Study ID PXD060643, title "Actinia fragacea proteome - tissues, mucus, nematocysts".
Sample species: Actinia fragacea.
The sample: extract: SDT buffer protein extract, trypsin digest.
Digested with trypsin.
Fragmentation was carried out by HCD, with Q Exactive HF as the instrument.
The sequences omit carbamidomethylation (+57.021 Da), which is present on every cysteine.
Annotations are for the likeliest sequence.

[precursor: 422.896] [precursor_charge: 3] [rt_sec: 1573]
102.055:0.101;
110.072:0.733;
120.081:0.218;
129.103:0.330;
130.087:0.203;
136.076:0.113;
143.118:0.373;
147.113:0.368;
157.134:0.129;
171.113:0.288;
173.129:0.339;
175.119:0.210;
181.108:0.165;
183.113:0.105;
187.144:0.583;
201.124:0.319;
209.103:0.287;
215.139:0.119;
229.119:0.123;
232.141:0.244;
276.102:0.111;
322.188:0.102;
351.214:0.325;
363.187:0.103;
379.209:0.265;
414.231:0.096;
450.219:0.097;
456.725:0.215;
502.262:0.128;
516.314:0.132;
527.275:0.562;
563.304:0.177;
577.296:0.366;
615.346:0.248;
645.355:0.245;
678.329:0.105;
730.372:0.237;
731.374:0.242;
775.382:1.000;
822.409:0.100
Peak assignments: y1 (147.11); y3 (363.19); y4 (450.22); y5 (563.30); y6 (678.33); y7 (775.38); y8^2+ (456.73); y11^2+ (577.30); b2 (171.11); y1-H2O (129.10); y1-NH3 (130.09); a2 (143.12); internal IAH (322.19); internal GIAH (379.21); immonium E (102.06); immonium H (110.07)
Candidate peptides:
1) IGIAHPDLSSEK | 99%
Mods: none
Chemical formula: C55H91N15O19
Explained intensity: 47%
Bond coverage: 9 of 11
From protein: Uncharacterized protein LOC116286772 (LOC116286772, A0A6P8H0K1)
Protein positions: 23-34